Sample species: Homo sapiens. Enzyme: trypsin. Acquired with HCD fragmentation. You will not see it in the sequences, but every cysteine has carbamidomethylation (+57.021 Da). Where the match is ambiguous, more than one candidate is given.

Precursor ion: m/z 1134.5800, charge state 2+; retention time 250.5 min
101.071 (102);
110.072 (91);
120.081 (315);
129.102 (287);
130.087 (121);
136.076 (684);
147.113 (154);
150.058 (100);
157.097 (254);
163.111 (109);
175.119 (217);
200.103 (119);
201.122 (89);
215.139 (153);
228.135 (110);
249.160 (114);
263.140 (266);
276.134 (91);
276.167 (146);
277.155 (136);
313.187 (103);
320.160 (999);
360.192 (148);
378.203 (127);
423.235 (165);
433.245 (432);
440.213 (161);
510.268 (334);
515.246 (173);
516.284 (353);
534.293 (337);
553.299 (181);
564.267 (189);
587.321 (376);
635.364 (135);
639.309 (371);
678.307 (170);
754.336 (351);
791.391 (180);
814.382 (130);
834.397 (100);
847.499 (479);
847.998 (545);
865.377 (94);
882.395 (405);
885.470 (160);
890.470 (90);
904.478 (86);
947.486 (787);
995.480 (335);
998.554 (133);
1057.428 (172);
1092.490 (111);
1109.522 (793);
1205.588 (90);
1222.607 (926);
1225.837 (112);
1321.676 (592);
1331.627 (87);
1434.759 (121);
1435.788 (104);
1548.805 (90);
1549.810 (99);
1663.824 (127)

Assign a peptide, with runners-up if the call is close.
(carb)-IYLTADNLVLNLQDESFTR [very high, 99%]

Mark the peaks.
320.160 = b2, 1222.607 = y10, 1109.522 = y9, 947.486 = b8, 136.076 = imm. Y, 1321.676 = y11, 433.245 = b3, 882.395 = y7, 587.321 = b5-H2O, 639.309 = y5, 516.284 = b4-H2O, 754.336 = y6, 534.293 = b4, 995.480 = y8, 510.268 = y4, 120.081 = imm. F, 129.102 = a1, 157.097 = b1, 175.119 = y1, 423.235 = y3, 215.139 = int(LT), 360.192 = int(YLT-H2O), 276.167 = y2, 277.155 = int(YL), 378.203 = int(YLT), 1663.824 = y14, 1434.759 = y12, 249.160 = int(YL-CO), 1092.490 = y9-NH3, 228.135 = int(NL), 101.071 = imm. Q, 834.397 = b7, 1549.810 = y13 13C, 1205.588 = y10-NH3, 1548.805 = y13

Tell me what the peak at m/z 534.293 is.
The peak at m/z 534.293 is b4: the first 4 residues (IYLT), charge 1+.